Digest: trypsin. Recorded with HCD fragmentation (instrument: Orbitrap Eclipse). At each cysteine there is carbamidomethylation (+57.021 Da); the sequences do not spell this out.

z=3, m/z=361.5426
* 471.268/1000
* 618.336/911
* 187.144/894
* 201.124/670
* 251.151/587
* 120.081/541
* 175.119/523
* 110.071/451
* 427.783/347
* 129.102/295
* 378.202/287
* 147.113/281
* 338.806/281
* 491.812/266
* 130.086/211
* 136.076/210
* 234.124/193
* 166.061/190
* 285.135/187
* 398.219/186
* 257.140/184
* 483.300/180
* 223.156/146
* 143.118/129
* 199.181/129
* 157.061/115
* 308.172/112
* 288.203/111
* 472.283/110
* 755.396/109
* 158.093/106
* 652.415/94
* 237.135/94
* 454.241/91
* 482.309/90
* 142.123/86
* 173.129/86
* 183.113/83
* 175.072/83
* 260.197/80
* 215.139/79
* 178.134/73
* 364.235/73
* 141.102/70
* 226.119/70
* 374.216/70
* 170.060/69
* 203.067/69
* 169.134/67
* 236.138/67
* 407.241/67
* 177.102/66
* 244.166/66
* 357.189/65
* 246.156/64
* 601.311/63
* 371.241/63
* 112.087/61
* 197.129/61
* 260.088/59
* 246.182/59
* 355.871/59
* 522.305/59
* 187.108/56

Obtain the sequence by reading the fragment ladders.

Neutral mass 1081.606 Da (precursor m/z 361.5426, 3+).

y ions read from the C-terminal end; the starting point is water plus a proton (19.018):
y1 175.119: +156.101 = R
y2 246.156: +71.037 = A
y3 374.216: +128.060 = Q
y4 471.268: +97.052 = P
y5 618.336: +147.068 = F
y6 755.396: +137.060 = H
What is left from the last y ion to MH+: 327.22 = a gap (residues unknown)

Putting the steps together: (327.22 Da)HFPQAR. This is not a full sequence.

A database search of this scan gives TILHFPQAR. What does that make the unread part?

327.22 Da is TIL, whose residues add up to 327.216.
The peptide's calculated mass is 1081.603 Da.

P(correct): 0.99
Interpreted peaks:
- y1, 175.12
- y2, 246.16
- y3, 374.22
- y4, 471.27
- y4^2, 236.14
- y5, 618.34
- y6, 755.40
- y6^2, 378.20
- b2, 215.14
- y1-17, 158.09
- y3-17, 357.19
- y4-17, 454.24
- y5-17, 601.31
- b2-18, 197.13
- a2, 187.14
- parent-17^3, 355.87
- int(LH-28), 223.16
- int(PQ), 226.12
- int(LH), 251.15
- int(HF-28), 257.14
- int(HF), 285.14
- int(ILH), 364.24
- int(LHF), 398.22
- H immonium, 110.07
- R-17 immonium, 112.09
- F immonium, 120.08